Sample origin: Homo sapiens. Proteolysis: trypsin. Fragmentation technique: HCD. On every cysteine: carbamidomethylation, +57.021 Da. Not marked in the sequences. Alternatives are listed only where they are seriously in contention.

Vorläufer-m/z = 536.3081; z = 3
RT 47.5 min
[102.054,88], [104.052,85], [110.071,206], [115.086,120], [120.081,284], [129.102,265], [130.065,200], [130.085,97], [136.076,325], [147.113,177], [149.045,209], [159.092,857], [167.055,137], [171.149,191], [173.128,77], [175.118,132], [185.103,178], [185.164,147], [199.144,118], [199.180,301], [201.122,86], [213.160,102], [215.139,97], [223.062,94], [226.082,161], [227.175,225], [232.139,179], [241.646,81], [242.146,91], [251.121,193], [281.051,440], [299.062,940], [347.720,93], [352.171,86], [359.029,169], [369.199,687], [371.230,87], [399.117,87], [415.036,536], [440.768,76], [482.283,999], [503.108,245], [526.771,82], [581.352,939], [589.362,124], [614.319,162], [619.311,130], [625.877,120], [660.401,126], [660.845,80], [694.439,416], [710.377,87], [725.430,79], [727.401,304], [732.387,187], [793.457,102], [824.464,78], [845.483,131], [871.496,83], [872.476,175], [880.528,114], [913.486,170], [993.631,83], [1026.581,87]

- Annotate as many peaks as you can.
  102.054: imm E, 110.071: imm H, 159.092: imm W, 173.128: int SL-CO, 175.118: y1, 185.103: y3++, 185.164: int LV-CO, 201.122: int SL, 213.160: int LV, 226.082: b2-H2O, 232.139: y2, 241.646: y4++, 347.720: y6++, 352.171: y3-NH3, 369.199: y3, 371.230: int LKE, 440.768: y7++, 482.283: y4, 581.352: y5, 614.319: b5, 625.877: y10++, 694.439: y6, 710.377: b6-NH3, 727.401: b6, 880.528: y7, 913.486: b7, 1026.581: b8

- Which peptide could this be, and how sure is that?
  {"(ac)-NSLKELWLVIHGR": "confident, 99%"}